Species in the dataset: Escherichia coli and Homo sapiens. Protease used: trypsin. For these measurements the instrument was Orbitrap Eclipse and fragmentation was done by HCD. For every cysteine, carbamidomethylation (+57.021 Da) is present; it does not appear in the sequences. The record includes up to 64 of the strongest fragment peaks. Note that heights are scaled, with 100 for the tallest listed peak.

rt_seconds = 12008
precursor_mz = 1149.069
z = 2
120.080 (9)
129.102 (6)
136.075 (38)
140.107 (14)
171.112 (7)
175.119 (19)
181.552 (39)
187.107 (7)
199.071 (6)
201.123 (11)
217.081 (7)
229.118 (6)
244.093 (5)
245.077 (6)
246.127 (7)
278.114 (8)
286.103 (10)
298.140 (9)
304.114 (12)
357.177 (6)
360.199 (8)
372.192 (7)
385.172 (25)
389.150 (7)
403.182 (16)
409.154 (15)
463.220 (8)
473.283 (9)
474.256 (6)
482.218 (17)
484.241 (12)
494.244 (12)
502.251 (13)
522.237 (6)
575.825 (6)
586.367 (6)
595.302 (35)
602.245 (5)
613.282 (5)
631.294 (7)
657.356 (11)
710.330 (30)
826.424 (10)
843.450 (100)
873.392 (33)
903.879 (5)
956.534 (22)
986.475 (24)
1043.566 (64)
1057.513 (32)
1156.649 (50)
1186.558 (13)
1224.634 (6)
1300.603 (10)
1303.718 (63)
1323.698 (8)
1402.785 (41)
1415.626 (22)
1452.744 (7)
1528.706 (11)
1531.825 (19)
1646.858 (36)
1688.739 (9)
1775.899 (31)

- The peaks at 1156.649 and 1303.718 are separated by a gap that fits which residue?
  Measured gap 147.069 versus residue mass 147.068: a match to phenylalanine (F).

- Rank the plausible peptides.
  GMYGIEN[Deamidated]EVFLSLPCILNAR
Certainty: near certain
Could also be: none

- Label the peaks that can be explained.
  120.080: Imm-F, 136.075: Imm-Y, 171.112: int GI, 175.119: y1, 201.123: int LS, 217.081: int EN[Deamidated]-CO, 229.118: int EV, 245.077: int EN[Deamidated], 360.199: y3, 409.154: b4, 463.220: int YGIE, 473.283: y4, 494.244: a5, 522.237: b5, 586.367: y5, 826.424: y7-NH3, 843.450: y7, 956.534: y8, 1043.566: y9, 1156.649: y10, 1303.718: y11, 1402.785: y12, 1531.825: y13, 1646.858: y14, 1775.899: y15

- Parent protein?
  L-lactate dehydrogenase B chain (LDHB, P07195, Homo sapiens), residues 280 to 299.

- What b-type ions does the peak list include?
  b4 and b5.

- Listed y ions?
  y1, y3, y4, y5, y7, y8, y9, y10, y11, y12, y13, y14 and y15.

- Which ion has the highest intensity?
  That peak, m/z 843.450, is y7: the last 7 residues (PCILNAR), charge 1+.